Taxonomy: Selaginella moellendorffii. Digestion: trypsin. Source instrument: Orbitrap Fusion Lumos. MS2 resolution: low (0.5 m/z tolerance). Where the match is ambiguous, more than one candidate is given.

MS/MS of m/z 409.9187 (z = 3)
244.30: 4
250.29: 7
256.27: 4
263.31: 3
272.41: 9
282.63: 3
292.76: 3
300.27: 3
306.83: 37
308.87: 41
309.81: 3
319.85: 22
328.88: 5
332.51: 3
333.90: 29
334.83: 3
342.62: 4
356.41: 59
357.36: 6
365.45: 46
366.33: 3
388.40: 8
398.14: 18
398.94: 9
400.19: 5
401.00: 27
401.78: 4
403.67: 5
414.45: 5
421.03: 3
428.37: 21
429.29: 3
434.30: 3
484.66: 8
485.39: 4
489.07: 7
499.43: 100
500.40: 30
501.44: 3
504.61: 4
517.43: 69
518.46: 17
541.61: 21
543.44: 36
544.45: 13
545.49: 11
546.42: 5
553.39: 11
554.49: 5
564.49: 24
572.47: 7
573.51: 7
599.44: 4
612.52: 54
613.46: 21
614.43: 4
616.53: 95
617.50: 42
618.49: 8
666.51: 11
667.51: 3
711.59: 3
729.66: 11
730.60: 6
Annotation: 388.40 (y3 +QIK), 517.43 (y4 +E), 616.53 (y5 +V), 308.87 (y5²⁺), 729.66 (y6 +I), 365.45 (y6²⁺), 401.00 (y7²⁺ +A), 244.30 (b2 +RS), 428.37 (b4 +AI), 499.43 (b5 +A), 612.52 (b6 +I), 306.83 (b6²⁺), 711.59 (b7 +V), 356.41 (b7²⁺), 541.61 (b10²⁺ +EQI), 429.29 (b4 isotope), 518.46 (y4 isotope), 613.46 (b6 isotope), 617.50 (y5 isotope), 730.60 (y6 isotope)
Call: RSAIAIVEQIK
Match probability: 0.99
Elemental formula: C54H98N16O16; Precursor mass error: -0.3 ppm; Explained intensity: 65%; Bonds covered: 7 of 10; Order not fixed by the main ion series: R1-S2, A3-I4, Q9-I10